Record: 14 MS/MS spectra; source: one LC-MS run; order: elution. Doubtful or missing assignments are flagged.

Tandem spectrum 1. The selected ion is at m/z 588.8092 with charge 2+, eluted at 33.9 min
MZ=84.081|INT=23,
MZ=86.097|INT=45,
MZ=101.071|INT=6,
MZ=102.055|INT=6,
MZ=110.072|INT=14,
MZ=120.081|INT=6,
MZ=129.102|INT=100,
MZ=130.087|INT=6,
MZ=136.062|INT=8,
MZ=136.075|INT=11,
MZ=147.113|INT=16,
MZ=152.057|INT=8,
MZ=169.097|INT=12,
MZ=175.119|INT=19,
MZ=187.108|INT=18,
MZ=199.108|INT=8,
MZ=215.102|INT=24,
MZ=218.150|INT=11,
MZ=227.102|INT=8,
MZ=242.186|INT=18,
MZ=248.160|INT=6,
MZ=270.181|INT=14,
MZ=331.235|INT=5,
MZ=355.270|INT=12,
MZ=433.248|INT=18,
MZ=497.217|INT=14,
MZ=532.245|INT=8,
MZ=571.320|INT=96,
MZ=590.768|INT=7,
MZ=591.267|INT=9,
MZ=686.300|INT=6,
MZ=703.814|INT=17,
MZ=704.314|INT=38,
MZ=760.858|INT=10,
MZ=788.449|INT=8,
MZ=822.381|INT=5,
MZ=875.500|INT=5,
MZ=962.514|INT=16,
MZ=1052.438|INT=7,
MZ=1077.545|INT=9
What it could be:
#1 VDSSN[Deamidated]QTLIAK | highly likely, 90%
Modified residues: deamidation on N5; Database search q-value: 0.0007; Observed mass: 1175.604 Da; Order not fixed by the main ion series: N5-L8
Annotated peaks:
129.102  y1-H2O
86.097  imm. L/I
215.102  b2
84.081  imm. K-NH3
187.108  a2
962.514  y9
147.113  y1
218.150  y2
1077.545  y10
788.449  y7
130.087  y1-NH3
101.071  imm. Q
331.235  y3

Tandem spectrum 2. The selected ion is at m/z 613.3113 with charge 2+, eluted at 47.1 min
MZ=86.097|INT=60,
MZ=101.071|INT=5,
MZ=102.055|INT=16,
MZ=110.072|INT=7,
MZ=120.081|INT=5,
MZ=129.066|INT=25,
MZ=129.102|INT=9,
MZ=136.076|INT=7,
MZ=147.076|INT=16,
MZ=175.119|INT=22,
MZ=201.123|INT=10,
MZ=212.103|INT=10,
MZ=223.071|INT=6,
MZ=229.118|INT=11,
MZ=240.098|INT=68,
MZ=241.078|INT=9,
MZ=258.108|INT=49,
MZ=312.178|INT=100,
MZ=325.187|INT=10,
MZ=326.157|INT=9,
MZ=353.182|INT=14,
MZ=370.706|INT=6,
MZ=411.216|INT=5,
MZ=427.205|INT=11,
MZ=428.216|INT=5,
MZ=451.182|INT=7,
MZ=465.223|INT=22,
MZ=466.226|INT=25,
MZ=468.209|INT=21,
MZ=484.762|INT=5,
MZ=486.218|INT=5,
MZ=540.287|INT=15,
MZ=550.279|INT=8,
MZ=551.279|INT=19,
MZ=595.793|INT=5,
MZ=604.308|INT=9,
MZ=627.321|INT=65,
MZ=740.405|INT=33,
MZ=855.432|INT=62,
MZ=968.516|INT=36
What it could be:
#1 EQIN[Deamidated]ISLDHR | almost certain, 99%
Modified residues: deamidation on N4; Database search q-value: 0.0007; Observed mass: 1224.608 Da; Order not fixed by the main ion series: E1-Q2
Annotated peaks:
312.178  y2
240.098  b2-H2O
627.321  y5
855.432  y7
86.097  imm. L/I
258.108  b2
968.516  y8
740.405  y6
175.119  y1
468.209  b4-H2O
102.055  a1
540.287  y4
353.182  b3-H2O
427.205  y3
229.118  IN[Deamidated] internal
201.123  IS internal
604.308  p-H2O(2+)
110.072  imm. H
370.706  y6(2+)
101.071  imm. Q
428.216  y7(2+)
484.762  y8(2+)
486.218  b4

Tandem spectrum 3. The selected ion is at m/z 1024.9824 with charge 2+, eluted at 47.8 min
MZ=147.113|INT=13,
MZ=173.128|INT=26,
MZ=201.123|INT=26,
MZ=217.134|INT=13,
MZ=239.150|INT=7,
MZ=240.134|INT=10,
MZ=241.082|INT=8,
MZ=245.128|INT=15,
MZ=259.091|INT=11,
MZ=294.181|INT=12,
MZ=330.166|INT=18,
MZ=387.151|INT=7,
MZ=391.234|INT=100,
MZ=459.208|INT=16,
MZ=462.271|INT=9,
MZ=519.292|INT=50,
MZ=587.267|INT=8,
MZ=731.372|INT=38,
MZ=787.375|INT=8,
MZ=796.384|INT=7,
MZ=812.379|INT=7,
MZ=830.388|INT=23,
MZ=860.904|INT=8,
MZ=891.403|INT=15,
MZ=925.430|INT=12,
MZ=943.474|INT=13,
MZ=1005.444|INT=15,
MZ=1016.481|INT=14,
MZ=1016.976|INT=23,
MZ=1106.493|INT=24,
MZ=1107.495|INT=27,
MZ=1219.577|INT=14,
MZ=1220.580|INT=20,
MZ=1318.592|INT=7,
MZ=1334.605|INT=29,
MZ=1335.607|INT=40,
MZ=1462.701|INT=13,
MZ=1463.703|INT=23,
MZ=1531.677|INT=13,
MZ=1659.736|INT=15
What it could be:
#1 SLEEQKNLTNC[+58.0055]PDGAPFK | highly likely, 90%
Observed mass: 2047.950 Da
Annotated peaks:
391.234  y3
519.292  y5
1335.607  y12 M+1
731.372  y7
1334.605  y12
201.123  b2
173.128  a2
1463.703  y13 M+1
330.166  b3
459.208  b4
245.128  PF internal
217.134  PF-CO internal
147.113  y1
1462.701  y13
294.181  y2
259.091  EE internal
462.271  y4
587.267  b5
241.082  EE-H2O internal
787.375  y14-NH3(2+)
387.151  EEQ internal
1318.592  b11
812.379  b7-NH3

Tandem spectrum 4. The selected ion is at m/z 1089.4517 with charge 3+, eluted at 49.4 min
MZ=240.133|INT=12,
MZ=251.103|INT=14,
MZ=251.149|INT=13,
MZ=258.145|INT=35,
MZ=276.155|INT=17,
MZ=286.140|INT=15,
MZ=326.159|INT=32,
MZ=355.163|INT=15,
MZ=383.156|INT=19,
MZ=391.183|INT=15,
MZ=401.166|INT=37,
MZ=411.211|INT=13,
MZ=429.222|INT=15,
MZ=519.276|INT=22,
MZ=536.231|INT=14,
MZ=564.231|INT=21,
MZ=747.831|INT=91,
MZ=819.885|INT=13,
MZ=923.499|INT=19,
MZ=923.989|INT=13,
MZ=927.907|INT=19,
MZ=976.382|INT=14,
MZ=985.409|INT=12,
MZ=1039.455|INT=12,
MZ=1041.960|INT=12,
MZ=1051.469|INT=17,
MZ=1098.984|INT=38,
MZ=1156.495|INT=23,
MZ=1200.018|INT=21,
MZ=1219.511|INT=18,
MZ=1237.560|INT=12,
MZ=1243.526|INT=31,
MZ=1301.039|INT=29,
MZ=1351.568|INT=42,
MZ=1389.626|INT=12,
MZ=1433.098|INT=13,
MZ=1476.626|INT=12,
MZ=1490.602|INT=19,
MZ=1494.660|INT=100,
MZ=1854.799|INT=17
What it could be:
#1 N[+0.9840]GIDYTNSSNNLDSC[+58.0055]IPC[+58.0055]SVC[+58.0055]KEDKDEK | about even, 60%
#2 anything else | about even, 40%
Observed mass: 3265.333 Da
Annotated peaks:
401.166  b4
258.145  a3
519.276  y4
564.231  b5
383.156  b4-H2O
276.155  y2
391.183  y3
286.140  b3
536.231  a5

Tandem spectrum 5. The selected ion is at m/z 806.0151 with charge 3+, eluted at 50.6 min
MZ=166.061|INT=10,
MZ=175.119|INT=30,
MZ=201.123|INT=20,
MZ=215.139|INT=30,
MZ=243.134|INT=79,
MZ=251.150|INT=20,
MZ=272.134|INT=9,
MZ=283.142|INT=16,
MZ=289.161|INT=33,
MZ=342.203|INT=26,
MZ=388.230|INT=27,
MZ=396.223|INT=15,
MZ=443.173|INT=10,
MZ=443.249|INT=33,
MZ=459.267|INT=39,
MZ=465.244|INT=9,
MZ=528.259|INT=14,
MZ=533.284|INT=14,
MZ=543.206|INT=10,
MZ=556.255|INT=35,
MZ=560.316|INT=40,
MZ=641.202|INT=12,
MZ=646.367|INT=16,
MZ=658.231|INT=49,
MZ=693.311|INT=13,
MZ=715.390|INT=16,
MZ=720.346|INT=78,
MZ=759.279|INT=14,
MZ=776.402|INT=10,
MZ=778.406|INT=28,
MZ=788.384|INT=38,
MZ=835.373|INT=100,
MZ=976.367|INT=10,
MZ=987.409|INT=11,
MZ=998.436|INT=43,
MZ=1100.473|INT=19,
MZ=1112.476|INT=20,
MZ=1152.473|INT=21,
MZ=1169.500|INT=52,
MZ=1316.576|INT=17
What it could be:
#1 LEVTPDSENDFGNYNC[+58.0055]TAVNR | highly likely, 90%
Observed mass: 2415.023 Da
Annotated peaks:
835.373  y7
243.134  b2
1169.500  y10
658.231  PDSEND internal
998.436  y8
560.316  y5
459.267  y4
289.161  y2
443.249  b4
175.119  y1
215.139  a2
388.230  y3
342.203  b3
1152.473  y10-NH3
1112.476  y9
201.123  VT internal
1100.473  b10
1316.576  y11
987.409  y17(2+)
543.206  PDSEN internal
272.134  y2-NH3

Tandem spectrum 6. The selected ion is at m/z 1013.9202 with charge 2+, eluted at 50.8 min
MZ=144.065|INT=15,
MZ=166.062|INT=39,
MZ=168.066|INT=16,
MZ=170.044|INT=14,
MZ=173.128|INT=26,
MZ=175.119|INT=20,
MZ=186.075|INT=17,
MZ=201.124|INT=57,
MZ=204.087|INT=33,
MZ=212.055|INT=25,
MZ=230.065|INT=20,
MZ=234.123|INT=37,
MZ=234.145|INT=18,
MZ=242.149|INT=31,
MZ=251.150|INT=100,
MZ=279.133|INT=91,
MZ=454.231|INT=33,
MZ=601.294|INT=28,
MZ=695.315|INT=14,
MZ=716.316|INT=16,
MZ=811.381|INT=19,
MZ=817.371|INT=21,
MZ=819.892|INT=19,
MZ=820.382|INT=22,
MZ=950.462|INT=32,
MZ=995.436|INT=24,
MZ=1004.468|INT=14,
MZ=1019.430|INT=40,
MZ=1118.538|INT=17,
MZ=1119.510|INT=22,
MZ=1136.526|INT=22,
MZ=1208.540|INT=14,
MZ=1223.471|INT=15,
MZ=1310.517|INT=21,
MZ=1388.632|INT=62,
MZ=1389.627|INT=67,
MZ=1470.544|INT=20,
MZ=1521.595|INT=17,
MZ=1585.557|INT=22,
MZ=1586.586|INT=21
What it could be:
#1 SLLQNC[+58.0055]SGM[+15.9949]SDTDFGYSK | highly likely, 90%
Observed mass: 2025.826 Da
Annotated peaks:
201.124  b2
1019.430  y9
454.231  y4
601.294  y5
173.128  a2
1585.557  y14
1310.517  y12
817.371  y7
234.145  y2
716.316  y6
1223.471  y11

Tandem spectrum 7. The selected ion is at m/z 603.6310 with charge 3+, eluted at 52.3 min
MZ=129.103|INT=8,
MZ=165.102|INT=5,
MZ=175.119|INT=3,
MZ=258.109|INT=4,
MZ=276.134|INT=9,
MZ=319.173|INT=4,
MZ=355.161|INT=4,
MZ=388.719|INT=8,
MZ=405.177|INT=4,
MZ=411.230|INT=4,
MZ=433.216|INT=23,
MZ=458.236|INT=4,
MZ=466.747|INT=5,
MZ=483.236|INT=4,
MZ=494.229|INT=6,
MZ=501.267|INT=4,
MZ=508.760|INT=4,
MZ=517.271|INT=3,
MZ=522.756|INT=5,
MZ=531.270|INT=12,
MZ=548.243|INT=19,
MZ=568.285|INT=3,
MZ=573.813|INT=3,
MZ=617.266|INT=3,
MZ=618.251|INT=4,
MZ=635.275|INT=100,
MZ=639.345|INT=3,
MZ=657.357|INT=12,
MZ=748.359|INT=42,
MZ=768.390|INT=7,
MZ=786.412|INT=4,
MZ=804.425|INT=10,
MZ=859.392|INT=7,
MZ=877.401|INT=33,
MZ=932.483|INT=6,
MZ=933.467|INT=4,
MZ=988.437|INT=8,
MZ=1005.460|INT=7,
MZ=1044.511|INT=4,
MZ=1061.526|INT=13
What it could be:
#1 KKEN[Deamidated]GVFQEISN[Deamidated]NSGR | highly likely, 85%
#2 anything else | less likely, 15%
Modified residues: deamidation on N4 and deamidation on N12; Observed mass: 1807.871 Da; Order not fixed by the main ion series: E3-N4, G5-V6, S14-G15
Annotated peaks:
635.275  y6
748.359  y7
877.401  y8
433.216  y4
548.243  y5
1061.526  b9
531.270  b9(2+)
657.357  b6
804.425  b7
276.134  FQ internal
988.437  y9-NH3
129.103  b2(2+)
859.392  y8-H2O
1005.460  y9
494.229  y9-H2O(2+)
932.483  b8
522.756  b9-NH3(2+)
466.747  b8(2+)
501.267  b4
319.173  y3
786.412  b7-H2O
618.251  y6-NH3
458.236  b8-NH3(2+)
258.109  QE internal
405.177  FQE internal
639.345  b6-H2O
617.266  y6-H2O
175.119  y1

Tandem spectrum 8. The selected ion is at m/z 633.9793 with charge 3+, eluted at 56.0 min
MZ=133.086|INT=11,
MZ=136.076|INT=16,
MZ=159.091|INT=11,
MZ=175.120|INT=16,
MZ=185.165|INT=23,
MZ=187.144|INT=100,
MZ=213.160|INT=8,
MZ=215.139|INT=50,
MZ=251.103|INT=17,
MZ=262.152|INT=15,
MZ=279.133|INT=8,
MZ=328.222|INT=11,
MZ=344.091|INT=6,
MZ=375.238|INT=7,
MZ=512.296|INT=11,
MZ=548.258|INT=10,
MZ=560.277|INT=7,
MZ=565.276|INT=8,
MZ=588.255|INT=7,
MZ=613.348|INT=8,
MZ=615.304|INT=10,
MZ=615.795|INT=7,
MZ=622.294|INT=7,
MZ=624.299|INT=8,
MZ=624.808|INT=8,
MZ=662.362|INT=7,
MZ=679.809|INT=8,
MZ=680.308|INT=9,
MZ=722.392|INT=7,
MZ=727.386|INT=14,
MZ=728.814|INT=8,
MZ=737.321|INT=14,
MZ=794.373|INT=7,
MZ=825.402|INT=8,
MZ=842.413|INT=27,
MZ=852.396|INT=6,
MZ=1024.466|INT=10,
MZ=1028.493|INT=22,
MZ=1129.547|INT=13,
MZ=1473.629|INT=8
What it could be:
#1 TILVDN[Deamidated]NTWN[Deamidated]NTHISR | highly likely, 85%
#2 TILVDNN[Deamidated]TWN[Deamidated]NTHISR | less likely, 10%
Modified residues: deamidation on N6 and deamidation on N10; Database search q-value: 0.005; Observed mass: 1898.916 Da; Order not fixed by the main ion series: T1-I2
Annotated peaks for the leading candidate:
187.144  a2
215.139  b2
842.413  y7
185.165  LV-CO internal
1028.493  y8
175.120  y1
262.152  y2
727.386  y6
737.321  y12(2+)
1129.547  y9
512.296  y4
159.091  imm. W
328.222  b3
680.308  y11(2+) M+1
613.348  y5
1473.629  y12
679.809  y11(2+)
213.160  LV internal
728.814  y12-NH3(2+)
565.276  y9(2+)
622.294  y10(2+)
375.238  y3

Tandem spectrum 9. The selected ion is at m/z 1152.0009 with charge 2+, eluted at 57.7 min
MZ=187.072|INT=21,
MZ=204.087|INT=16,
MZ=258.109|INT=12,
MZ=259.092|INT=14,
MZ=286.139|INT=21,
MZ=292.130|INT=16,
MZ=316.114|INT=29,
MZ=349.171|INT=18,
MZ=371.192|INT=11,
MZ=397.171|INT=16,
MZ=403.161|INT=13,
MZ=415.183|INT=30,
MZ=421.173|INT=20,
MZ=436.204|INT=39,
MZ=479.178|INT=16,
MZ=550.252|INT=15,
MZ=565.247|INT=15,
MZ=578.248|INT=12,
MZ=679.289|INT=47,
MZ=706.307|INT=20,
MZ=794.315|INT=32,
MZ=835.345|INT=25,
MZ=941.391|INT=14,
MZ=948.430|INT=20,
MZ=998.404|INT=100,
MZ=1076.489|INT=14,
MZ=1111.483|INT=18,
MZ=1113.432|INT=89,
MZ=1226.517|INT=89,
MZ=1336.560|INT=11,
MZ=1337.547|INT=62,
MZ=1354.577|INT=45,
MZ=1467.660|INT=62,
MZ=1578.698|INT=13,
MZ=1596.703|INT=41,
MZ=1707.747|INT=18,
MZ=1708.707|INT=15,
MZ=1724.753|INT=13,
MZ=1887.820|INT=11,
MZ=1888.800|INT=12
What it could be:
#1 VGEEYQELQLDGFDNESSN[Deamidated]K as its M+1 isotope | highly likely, 90%
Modified residues: deamidation on N19; Observed mass: 2301.987 Da (M+1 peak); Order not fixed by the main ion series: V1-E3, S18-K20
Annotated peaks:
998.404  y9
1226.517  y11
1113.432  y10
1337.547  y12-NH3
1467.660  y13
679.289  y6
1354.577  y12
1596.703  y14
436.204  y4
794.315  y7
415.183  b4
316.114  GEE internal
835.345  b7
187.072  GE internal
286.139  b3
706.307  b6
421.173  EYQ internal
948.430  b8
1707.747  y15-NH3
349.171  y3
479.178  GEEY internal
397.171  b4-H2O
292.130  YQ internal
565.247  y5
550.252  a5
941.391  y8
1076.489  b9
259.092  EE internal
1578.698  y14-H2O
403.161  EYQ-H2O internal
1724.753  y15
578.248  b5
258.109  QE internal
1336.560  y12-H2O
1887.820  y16
371.192  QEL internal

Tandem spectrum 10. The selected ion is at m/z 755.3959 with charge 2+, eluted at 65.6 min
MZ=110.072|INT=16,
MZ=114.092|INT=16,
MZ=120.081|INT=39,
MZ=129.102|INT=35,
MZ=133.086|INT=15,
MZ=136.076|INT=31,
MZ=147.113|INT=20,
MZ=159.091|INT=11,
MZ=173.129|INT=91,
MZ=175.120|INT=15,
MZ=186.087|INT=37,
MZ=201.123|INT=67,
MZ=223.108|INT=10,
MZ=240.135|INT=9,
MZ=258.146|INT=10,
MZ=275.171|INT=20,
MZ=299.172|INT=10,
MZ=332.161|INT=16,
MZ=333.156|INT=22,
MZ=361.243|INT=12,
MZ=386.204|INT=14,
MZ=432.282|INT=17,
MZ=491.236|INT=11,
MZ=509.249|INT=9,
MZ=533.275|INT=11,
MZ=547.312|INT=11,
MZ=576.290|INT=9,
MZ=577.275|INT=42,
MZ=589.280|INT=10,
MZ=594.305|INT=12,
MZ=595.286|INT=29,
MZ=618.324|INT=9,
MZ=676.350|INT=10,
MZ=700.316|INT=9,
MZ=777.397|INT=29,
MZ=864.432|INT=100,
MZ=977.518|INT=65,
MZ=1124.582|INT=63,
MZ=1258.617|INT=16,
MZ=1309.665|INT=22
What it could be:
#1 SLGQFLSTEN[Deamidated]ATIK | almost certain, 99%
Modified residues: deamidation on N10; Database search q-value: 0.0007; Source protein: Adhesion G protein-coupled receptor L2 (Adgrl2, A0A8C2LI82); Observed mass: 1508.777 Da; Order not fixed by the main ion series: S1-L2, T12-I13
Annotated peaks:
864.432  y8
173.129  a2
201.123  b2
977.518  y9
1124.582  y10
120.081  imm. F
186.087  GQ internal
129.102  y1-H2O
777.397  y7
333.156  GQF internal
1309.665  y12
147.113  y1
432.282  y4
386.204  b4
361.243  y3
547.312  y5
533.275  b5
299.172  LGQ internal
676.350  y6
258.146  b3
240.135  b3-H2O

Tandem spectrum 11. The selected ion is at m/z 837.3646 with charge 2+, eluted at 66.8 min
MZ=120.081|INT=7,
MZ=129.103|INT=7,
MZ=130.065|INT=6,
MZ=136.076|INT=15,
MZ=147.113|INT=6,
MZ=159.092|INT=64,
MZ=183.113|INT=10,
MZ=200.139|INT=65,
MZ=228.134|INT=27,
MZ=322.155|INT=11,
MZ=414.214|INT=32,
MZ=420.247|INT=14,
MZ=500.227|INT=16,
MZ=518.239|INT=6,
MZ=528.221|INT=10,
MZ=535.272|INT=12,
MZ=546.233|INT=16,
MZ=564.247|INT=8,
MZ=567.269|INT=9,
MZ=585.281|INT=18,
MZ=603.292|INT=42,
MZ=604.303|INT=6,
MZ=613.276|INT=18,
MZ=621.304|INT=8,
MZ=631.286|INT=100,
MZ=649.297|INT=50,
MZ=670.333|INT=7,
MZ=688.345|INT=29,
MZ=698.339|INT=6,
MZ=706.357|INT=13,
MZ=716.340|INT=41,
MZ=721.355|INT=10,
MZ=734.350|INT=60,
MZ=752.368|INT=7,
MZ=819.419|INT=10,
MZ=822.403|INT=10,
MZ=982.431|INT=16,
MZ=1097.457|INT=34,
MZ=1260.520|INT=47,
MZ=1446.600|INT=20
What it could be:
#1 NLWYDC[+58.0055]TWNTTAK | highly likely, 90%
Observed mass: 1672.715 Da
Annotated peaks:
200.139  a2
159.092  imm. W
1260.520  y10
1097.457  y9
414.214  b3
228.134  b2
1446.600  y11
982.431  y8
136.076  imm. Y
420.247  y4
129.103  y1-H2O
147.113  y1

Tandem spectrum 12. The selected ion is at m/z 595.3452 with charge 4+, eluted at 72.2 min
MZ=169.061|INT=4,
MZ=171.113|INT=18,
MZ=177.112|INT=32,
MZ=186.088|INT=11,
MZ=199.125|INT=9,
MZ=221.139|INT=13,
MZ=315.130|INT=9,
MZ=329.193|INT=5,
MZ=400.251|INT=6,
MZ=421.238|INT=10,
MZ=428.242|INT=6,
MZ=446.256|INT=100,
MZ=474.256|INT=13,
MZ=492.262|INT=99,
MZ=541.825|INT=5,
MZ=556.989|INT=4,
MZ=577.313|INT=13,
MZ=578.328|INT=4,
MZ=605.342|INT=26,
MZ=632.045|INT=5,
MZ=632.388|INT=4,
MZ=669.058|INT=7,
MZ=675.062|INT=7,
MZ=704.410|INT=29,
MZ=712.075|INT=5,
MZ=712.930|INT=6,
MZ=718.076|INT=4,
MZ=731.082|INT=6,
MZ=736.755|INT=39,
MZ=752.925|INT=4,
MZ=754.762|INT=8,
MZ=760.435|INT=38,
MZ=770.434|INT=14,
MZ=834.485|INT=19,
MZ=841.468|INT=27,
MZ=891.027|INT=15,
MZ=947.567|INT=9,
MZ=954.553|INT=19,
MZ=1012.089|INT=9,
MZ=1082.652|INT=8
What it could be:
#1 VAGQELLKN[Deamidated]QTLKLHVLYGPR | highly likely, 95%
Modified residues: deamidation on N9; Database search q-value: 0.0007; Source protein: Intercellular adhesion molecule 1 (ICAM1, Q9ERF7); Observed mass: 2377.352 Da; Order not fixed by the main ion series: G3-Q4, Q10-L12, G19-R21
Annotated peaks:
492.262  y4
736.755  y19(3+)
760.435  y20(3+)
704.410  y6
841.468  y7
605.342  y5
954.553  y8
834.485  y14(2+)
171.113  b2
891.027  y15(2+)
770.434  y13(2+)
186.088  GQ internal
421.238  y7(2+)
947.567  y16(2+)
315.130  GQE internal
1012.089  y17(2+)
1082.652  y9
675.062  y17(3+)
712.930  y12(2+)
541.825  y9(2+)
329.193  y3
632.045  y16(3+)

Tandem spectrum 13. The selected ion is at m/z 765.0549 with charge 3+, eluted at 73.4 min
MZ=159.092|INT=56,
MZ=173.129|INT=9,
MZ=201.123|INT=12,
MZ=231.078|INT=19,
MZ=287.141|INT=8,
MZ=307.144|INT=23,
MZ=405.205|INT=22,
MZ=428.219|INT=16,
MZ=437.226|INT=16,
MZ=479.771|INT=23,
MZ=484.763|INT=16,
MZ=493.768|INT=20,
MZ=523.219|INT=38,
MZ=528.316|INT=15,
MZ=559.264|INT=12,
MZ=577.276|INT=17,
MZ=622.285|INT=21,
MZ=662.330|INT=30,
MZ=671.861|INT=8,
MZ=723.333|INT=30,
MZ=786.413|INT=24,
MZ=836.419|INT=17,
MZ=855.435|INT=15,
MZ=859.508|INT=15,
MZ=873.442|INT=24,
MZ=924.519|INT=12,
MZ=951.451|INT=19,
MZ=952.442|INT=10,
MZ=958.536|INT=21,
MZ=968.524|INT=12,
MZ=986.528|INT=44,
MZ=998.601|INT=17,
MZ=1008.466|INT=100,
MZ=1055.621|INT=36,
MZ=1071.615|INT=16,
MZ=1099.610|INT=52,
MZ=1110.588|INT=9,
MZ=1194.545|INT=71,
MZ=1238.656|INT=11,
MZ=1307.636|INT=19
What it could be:
#1 RKN[+0.9840]VTADSILWGNLTVSEC[+58.0055]K | highly likely, 85%
#2 anything else | less likely, 15%
Source protein: Anion exchange protein (Slc4a7, A0A9J7F1C7); Observed mass: 2292.143 Da
Annotated peaks:
1008.466  y9
1194.545  y10
159.092  imm. W
1099.610  b10
986.528  b9
786.413  b7
873.442  b8
958.536  a9
493.768  b9(2+)
951.451  y8
1307.636  y11
437.226  b8(2+)
484.763  b9-H2O(2+)
1071.615  a10
428.219  b8-H2O(2+)
855.435  b8-H2O
968.524  b9-H2O
201.123  VT internal
173.129  VT-CO internal
671.861  b12(2+)

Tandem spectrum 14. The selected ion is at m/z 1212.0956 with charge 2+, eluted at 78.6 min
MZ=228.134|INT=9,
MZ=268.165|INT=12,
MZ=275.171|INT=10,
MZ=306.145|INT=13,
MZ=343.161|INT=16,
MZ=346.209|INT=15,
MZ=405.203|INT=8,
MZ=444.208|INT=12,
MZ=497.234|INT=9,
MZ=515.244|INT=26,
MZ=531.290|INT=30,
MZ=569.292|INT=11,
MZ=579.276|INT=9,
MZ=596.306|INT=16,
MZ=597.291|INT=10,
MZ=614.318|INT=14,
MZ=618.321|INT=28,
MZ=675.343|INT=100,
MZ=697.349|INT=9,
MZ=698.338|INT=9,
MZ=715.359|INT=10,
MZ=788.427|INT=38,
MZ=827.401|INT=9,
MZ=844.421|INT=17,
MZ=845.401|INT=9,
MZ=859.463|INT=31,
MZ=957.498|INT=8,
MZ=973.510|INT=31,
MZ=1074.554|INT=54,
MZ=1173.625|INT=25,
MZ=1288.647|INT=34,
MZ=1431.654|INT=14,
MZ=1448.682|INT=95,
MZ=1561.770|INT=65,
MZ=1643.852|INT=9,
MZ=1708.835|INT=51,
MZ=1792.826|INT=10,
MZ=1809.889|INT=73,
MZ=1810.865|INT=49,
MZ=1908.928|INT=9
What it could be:
#1 ATLN[+0.9840]NVTFLC[+58.0055]NVTNALGSGQAQK | about even, 55%
#2 ATLNN[+0.9840]VTFLC[+58.0055]NVTNALGSGQAQK | less likely, 35%
Observed mass: 2422.177 Da
Annotated peaks for the leading candidate:
675.343  y7
1448.682  y14
1809.889  y17
1561.770  y15
1074.554  y11
1708.835  y16
788.427  y8
973.510  y10
859.463  y9
531.290  y5
618.321  y6
515.244  b5
1173.625  y12
844.421  b8-H2O
596.306  b6-H2O
343.161  LN[+0.9840]N internal
346.209  y3
1431.654  y14-NH3
614.318  b6
444.208  TLN[+0.9840]N internal
268.165  b3-H2O
275.171  y2
715.359  b7
597.291  b6-NH3
497.234  b5-H2O
697.349  b7-H2O
698.338  b7-NH3
845.401  b8-NH3
957.498  b9-H2O

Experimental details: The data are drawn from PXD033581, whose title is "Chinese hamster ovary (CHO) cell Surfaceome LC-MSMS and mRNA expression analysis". The material is from Cricetulus griseus. Recorded for this sample: strain: CHO cells; material: cells; extract: cell surface capture N-glycopeptides (biotin hydrazide, streptavidin, PNGaseF release). Digestion of the proteins employed trypsin. Data were collected on Q Exactive HF-X.